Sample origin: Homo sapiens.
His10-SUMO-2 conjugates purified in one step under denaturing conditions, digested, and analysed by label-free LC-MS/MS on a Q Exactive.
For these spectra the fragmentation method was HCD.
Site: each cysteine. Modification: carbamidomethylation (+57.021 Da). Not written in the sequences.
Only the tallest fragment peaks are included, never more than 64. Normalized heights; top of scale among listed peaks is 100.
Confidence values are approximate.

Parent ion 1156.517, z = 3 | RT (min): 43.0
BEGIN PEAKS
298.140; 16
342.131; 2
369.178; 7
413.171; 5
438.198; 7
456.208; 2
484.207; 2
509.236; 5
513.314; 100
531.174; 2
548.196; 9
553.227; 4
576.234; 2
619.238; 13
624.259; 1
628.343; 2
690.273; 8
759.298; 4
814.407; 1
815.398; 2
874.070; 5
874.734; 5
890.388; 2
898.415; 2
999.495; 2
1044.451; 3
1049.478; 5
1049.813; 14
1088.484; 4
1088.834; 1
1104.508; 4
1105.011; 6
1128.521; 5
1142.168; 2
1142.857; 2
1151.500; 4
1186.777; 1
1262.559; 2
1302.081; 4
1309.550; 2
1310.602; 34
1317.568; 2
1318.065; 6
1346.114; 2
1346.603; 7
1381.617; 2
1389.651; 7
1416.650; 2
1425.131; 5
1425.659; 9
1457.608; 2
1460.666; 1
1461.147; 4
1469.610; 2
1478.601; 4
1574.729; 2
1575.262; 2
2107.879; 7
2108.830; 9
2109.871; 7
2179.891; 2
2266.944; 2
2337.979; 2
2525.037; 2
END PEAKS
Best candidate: [+43.0058]-YDPEAASAPGSGNPCHEASAAQKENAGEDPGLAR - 90%
Molecular formula: C141H215N45O56S | Calculated monoisotopic mass: 3466.5080 Da | Cleavages seen: 12 of 33 | Protein match: Dermcidin (DCD, P81605)
Peak labels: y(5) = 513.314, y(26)++ = 1310.602, PEA internal = 298.140, y(32)+++ 13C = 1049.813, b(5) = 619.238, b(4) = 548.196, b(6) = 690.273, y(28)++ = 1389.651, PEAA internal = 369.178, y(21)++ 13C = 1105.011, y(32)+++ = 1049.478, y(11) = 1128.521, y(29)++ = 1425.131, y(21)++ = 1104.508, b(7)-H2O = 759.298, y(26)-NH3++ = 1302.081, y(27)++ = 1346.114, DPE internal = 342.131, y(10) = 999.495, y(6) = 628.343, b(29)-NH3++ = 1469.610, y(29)-NH3++ = 1416.650, PEAAS internal = 456.208, y(30)++ = 1460.666, y(8) = 814.407